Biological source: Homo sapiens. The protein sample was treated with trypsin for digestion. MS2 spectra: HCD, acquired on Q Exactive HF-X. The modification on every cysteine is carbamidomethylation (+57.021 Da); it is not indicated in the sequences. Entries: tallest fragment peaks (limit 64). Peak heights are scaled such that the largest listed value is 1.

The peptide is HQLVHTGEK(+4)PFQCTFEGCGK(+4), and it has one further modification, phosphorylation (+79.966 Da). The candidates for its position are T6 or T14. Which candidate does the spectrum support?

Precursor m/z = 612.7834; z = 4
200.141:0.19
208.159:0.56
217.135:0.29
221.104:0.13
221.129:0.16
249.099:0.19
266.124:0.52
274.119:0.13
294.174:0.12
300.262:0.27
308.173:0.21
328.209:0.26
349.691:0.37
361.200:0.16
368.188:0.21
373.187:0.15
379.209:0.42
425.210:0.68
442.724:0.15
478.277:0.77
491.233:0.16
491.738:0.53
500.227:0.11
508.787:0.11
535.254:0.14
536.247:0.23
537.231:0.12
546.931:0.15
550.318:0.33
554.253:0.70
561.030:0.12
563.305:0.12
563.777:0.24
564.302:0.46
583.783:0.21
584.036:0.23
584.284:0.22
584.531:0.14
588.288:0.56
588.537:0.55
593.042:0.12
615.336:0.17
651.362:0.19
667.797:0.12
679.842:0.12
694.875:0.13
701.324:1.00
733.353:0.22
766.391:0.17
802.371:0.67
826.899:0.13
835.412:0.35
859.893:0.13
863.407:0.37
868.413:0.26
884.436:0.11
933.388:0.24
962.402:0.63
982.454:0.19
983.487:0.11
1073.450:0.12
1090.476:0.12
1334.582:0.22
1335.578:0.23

The modification must be on T6, not on T14, to fit y7+ at 802.371, y8+ at 962.402 and y11+ at 1334.582. Site = T6; peptide = HQLVHT(ph)GEK(+4)PFQCTFEGCGK(+4).

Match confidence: 0.99
Peak annotations:
m/z 208.159: y2+
m/z 249.099: b2-NH3+
m/z 266.124: b2+
m/z 308.173: b5++
m/z 349.691: b6-H3PO4++
m/z 361.200: b3-H2O+
m/z 368.188: y3+
m/z 373.187: internal PFQ
m/z 379.209: b3+
m/z 425.210: y4+
m/z 442.724: b8-H3PO4++
m/z 478.277: b4+
m/z 508.787: b9-H3PO4++
m/z 536.247: y5-H2O+
m/z 537.231: y5-NH3+
m/z 554.253: y5+
m/z 588.288: precursor-H3PO4++++
m/z 588.537: precursor-H3PO4++++ isotope
m/z 615.336: b5+
m/z 667.797: y11++
m/z 694.875: b12-H3PO4++
m/z 701.324: y6+
m/z 802.371: y7+
m/z 868.413: y15-H3PO4++
m/z 884.436: b8-H3PO4+
m/z 962.402: y8+
m/z 1334.582: y11+
m/z 1335.578: y11+ isotope